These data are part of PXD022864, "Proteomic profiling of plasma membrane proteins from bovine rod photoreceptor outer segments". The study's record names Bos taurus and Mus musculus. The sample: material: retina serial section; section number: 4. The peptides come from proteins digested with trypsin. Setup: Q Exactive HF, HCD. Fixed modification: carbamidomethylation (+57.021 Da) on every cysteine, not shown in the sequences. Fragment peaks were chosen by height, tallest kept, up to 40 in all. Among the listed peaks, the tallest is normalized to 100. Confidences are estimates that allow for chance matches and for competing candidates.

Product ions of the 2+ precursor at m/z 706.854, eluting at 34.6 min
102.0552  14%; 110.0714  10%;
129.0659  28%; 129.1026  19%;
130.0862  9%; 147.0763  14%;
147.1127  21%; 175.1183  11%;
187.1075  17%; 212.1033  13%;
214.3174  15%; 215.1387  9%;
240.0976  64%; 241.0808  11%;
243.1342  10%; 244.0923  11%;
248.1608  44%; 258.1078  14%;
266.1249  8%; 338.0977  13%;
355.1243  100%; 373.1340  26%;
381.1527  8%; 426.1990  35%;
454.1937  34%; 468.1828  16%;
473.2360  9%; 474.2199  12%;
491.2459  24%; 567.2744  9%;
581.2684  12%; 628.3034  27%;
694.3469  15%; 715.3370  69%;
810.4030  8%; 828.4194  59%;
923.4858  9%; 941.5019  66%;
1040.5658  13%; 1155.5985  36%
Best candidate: EQDVLLSHQDTK
Match probability: 99%
Monoisotopic mass: 1411.6943 Da; Cleavages seen: 9 of 11; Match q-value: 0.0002; Residues the ladder does not order: E1-Q2, Q9-D10
Fragment annotation: y(1) +K at 147.1127, y(2) +T at 248.1608, y(4) +QD at 491.2459, y(5) +H at 628.3034, y(6) +S at 715.3370, y(7) +L at 828.4194, y(8) +L at 941.5019, y(9) +V at 1040.5658, y(10) +D at 1155.5985, b(2) +EQ at 258.1078, b(3) +D at 373.1340, y(1)-H2O at 129.1026, y(1)-NH3 at 130.0862, y(4)-H2O at 473.2360, y(4)-NH3 at 474.2199, y(7)-H2O at 810.4030, y(8)-H2O at 923.4858, b(2)-H2O at 240.0976, b(2)-NH3 at 241.0808, b(3)-H2O at 355.1243, b(4)-H2O at 454.1937, b(5)-H2O at 567.2744, a(1) at 102.0552, QD internal at 244.0923, HQ internal at 266.1249, HQD internal at 381.1527, SHQD internal at 468.1828, immonium H at 110.0714